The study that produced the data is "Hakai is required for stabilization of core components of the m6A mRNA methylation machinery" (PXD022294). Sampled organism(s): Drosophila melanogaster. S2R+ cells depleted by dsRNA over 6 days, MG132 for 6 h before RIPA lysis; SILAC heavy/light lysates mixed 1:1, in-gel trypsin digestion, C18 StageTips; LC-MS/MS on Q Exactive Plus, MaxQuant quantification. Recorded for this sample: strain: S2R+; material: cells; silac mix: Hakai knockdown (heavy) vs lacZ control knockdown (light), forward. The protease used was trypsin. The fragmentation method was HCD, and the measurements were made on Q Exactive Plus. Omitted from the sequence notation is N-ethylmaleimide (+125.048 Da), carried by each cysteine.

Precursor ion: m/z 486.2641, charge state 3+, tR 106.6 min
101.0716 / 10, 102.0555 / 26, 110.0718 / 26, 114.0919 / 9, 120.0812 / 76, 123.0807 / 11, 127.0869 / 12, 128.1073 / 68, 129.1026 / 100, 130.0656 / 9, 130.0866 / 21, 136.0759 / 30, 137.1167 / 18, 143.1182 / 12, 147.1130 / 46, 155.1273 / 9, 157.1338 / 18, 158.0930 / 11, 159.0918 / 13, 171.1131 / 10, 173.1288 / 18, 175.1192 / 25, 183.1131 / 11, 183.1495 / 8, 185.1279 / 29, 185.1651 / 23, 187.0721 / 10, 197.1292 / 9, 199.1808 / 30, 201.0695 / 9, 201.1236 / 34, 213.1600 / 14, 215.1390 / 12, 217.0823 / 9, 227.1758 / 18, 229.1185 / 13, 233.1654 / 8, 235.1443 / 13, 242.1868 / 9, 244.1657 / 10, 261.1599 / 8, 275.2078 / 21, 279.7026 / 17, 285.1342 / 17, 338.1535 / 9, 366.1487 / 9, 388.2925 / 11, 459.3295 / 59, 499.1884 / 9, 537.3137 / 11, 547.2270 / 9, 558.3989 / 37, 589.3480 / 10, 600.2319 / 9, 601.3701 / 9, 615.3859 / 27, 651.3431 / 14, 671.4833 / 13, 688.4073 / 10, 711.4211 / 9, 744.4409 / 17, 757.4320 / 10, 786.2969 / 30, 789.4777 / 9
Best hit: (ac)-LCDTGELVAIKK (prob. 0.90)
PTMs: acetylation on the N-terminus | Formula: C64H109N15O21S | Monoisotopic mass: 1455.7643 Da | Precursor mass error: +4.2 ppm | Explained intensity: 41% | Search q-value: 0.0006 | Order taken from the database: G5-E6
Assigned peaks: 102.0555 is imm E, 128.1073 is a1, 129.1026 is y1-H2O, 130.0866 is y1-NH3, 147.1130 is y1, 275.2078 is y2, 279.7026 is y5 2+, 366.1487 is b2-H2O, 388.2925 is y3, 459.3295 is y4, 499.1884 is b3, 537.3137 is y10 2+, 558.3989 is y5, 600.2319 is b4, 651.3431 is y11 2+, 671.4833 is y6, 786.2969 is b6